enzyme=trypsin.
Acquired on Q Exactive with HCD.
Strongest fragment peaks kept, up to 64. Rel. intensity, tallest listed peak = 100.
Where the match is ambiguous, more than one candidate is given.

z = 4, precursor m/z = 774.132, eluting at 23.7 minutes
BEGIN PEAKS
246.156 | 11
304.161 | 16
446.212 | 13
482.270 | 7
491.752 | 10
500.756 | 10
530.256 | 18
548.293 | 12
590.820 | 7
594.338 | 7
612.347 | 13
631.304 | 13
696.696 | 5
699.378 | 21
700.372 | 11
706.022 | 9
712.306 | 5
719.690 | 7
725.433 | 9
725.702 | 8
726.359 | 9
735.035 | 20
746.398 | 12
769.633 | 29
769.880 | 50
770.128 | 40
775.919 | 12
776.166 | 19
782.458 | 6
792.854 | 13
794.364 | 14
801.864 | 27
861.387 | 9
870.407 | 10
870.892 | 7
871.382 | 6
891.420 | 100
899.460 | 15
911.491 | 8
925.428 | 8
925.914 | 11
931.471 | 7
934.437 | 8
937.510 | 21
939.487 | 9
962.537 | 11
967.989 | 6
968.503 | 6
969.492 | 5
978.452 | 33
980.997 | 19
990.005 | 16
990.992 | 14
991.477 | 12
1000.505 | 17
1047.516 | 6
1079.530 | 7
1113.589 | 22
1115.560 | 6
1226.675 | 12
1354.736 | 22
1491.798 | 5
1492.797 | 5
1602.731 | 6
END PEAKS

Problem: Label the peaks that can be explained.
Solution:
y2 304.161
y4 530.256
y5 631.304
y6 794.364
y7 891.420
y7^2+ 446.212
y8 978.452
y14 1602.731
y14^2+ 801.864
y18^2+ 1047.516
b7 699.378
b9 899.460
b10 1000.505
b10^2+ 500.756
b11 1113.589
b12 1226.675
b13 1354.736
b14 1491.798
b14^2+ 746.398
b18^2+ 939.487
b19^2+ 990.005
b20^3+ 706.022
b21^3+ 735.035
y14-H2O^2+ 792.854
y15-H2O^2+ 861.387
y16-NH3^2+ 925.914
b10-H2O^2+ 491.752
b11-H2O^2+ 548.293
b19-H2O^2+ 980.997
parent-H2O^4+ 769.633
parent-NH3^4+ 769.880
parent-NH3^4+ 13C 770.128
b14 13C 1492.797

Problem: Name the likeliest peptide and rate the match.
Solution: RAVSLGDAETLIQHPASMTHSPYTPEER
How sure: firm

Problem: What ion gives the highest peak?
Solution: m/z: 891.420 | Ion: y7 | Description: the last 7 residues (PYTPEER), charge 1+